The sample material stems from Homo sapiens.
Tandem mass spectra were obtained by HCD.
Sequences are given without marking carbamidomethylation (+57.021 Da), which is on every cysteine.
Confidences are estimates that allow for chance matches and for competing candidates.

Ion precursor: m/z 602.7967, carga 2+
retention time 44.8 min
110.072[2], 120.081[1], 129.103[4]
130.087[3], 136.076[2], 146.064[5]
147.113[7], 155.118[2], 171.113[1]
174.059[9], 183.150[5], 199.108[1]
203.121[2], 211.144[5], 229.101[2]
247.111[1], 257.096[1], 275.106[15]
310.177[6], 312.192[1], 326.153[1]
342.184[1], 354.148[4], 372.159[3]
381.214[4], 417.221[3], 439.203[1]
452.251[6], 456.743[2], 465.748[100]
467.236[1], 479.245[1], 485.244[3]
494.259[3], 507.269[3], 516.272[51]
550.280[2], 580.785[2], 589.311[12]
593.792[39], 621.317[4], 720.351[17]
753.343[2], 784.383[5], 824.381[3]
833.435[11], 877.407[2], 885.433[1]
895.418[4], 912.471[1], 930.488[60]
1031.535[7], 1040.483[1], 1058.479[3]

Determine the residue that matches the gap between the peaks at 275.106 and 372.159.
The residue matching the gap of 97.053 is proline (P), residue mass 97.053.

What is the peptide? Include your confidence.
{"(ac)-MTPLMHAAYK": "very strong, 99%"}

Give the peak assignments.
y8++ (465.748), y8 (930.488), y9++ (516.272), prec-H2O++ (593.792), y6 (720.351), b2 (275.106), y5 (589.311), y7 (833.435), b1 (174.059), y9 (1031.535), y1 (147.113), y4 (452.251), y2 (310.177), int(PL) (211.144), a1 (146.064), int(PL-CO) (183.150), b8 (895.418), b3-H2O (354.148), y3 (381.214), y1-H2O (129.103), int(PLMHAA) (621.317), b4 (485.244), y9-H2O++ (507.269), b9 (1058.479), b7 (824.381), y7++ (417.221), y1-NH3 (130.087), b3 (372.159), int(PLMHA) (550.280), b6 (753.343), imm(Y) (136.076), b8-H2O (877.407), imm(H) (110.072), b4-H2O (467.236), int(TPL) (312.192), a2 (247.111), b2-H2O (257.096), int(PLM) (342.184), int(PLMH) (479.245), int(TP) (199.108), int(TP-CO) (171.113), b8-H2O++ (439.203)

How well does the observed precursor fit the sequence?
The theoretical m/z is 602.7963, which gives an error of +0.7 ppm.